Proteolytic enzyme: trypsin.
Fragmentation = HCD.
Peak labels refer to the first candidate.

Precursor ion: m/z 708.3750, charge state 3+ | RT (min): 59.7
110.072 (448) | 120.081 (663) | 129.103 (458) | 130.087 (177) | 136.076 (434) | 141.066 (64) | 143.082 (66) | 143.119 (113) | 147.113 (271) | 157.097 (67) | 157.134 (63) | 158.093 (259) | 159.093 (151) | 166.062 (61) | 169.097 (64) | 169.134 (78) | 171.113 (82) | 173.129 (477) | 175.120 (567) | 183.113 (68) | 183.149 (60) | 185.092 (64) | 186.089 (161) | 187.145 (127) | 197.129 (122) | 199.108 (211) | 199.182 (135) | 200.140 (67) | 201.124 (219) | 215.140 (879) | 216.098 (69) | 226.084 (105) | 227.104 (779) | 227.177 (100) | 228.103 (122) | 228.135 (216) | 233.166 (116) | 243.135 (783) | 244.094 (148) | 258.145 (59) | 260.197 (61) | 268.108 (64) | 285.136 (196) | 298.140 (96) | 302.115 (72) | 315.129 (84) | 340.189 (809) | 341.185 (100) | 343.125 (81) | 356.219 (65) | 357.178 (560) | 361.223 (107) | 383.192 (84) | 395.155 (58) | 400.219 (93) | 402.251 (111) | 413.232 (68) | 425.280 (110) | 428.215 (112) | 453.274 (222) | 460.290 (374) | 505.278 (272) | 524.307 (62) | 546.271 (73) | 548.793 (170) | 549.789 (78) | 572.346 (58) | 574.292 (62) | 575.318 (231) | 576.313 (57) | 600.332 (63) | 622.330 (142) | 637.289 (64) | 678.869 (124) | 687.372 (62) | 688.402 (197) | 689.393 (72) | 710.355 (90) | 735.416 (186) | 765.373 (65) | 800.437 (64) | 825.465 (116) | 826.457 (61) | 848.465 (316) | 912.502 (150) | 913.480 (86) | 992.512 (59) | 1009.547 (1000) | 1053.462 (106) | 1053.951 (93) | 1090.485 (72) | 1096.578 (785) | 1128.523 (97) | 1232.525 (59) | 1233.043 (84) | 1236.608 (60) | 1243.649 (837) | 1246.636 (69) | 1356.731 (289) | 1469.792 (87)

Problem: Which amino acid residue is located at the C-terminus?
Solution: Arginine, written R.

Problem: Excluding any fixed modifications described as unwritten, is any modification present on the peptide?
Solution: The answer is no.

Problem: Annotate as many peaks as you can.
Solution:
* 175.120 = y1+ +R
* 361.223 = y3+ +SV
* 460.290 = y4+ +V
* 575.318 = y5+ +D
* 688.402 = y6+ +I
* 825.465 = y7+ +H
* 413.232 = y7++
* 912.502 = y8+ +S
* 1009.547 = y9+ +P
* 505.278 = y9++
* 1096.578 = y10+ +S
* 548.793 = y10++
* 1243.649 = y11+ +F
* 622.330 = y11++
* 1356.731 = y12+ +L
* 678.869 = y12++
* 735.416 = y13++ +L
* 848.465 = y15++ +PE
* 243.135 = b2+ +LE
* 357.178 = b3+ +N
* 428.215 = b4+ +A
* 158.093 = y1-NH3+
* 992.512 = y9-NH3+
* 637.289 = b6-NH3+
* 215.140 = a2+
* 400.219 = a4+
* 157.097 = int(SP-CO)
* 169.097 = int(AP)
* 185.092 = int(SP)
* 186.089 = int(NA)
* 199.108 = int(PE-CO)
* 199.182 = int(LL-CO)
* 216.098 = int(EN-CO)
* 226.084 = int(EN-H2O)
* 227.104 = int(PE)
* 227.177 = int(LL)
* 244.094 = int(EN)
* 298.140 = int(APE)
* 315.129 = int(ENA)
* 340.189 = int(PEL)
* 356.219 = int(ELL)
* 453.274 = int(PELL)
* 687.372 = int(PELLFS)
* 110.072 = immonium H
* 120.081 = immonium F

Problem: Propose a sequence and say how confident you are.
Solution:
- LENAPELLFSPSHIDVSVR, 99%

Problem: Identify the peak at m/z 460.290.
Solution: The ion y4+ accounts for m/z 460.290: the last 4 residues (VSVR), charge 1+.

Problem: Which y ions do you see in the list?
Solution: y1, y3, y4, y5, y6, y7, y8, y9, y10, y11, y12, y13 and y15.